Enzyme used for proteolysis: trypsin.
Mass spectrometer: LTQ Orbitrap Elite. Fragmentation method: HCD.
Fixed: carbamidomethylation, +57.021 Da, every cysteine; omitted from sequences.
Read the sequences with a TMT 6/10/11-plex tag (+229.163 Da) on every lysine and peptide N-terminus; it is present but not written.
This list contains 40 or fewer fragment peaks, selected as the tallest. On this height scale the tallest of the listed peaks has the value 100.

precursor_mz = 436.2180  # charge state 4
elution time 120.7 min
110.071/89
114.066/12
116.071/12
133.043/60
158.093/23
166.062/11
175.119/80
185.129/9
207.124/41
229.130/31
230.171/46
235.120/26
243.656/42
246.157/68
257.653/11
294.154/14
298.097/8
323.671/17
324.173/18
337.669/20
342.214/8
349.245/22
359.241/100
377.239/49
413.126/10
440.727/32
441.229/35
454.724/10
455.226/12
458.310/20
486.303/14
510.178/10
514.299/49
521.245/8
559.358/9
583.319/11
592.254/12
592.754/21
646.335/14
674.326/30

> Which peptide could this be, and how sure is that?
FHCPHCDTVIAR
P(correct): 0.99

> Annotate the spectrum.
immonium H at 110.071, immonium C(cam) at 133.043, y1-NH3 at 158.093, y1 at 175.119, internal IA at 185.129, internal PH-CO at 207.124, y2-NH3 at 229.130, whole tag at 230.171, internal PH at 235.120, y2 at 246.157, b2 2+ at 257.653, internal HC at 298.097, b3 2+ at 337.669, y3-NH3 at 342.214, a1 at 349.245, y3 at 359.241, b1 at 377.239, internal HCD at 413.126, b5 2+ at 454.724, y4 at 458.310, a2 at 486.303, internal PHCD at 510.178, b2 at 514.299, y5 at 559.358, b7 2+ at 592.254, a3 at 646.335, b3 at 674.326

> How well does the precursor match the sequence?
Against the calculated m/z of 436.2171, the error is +2.2 ppm.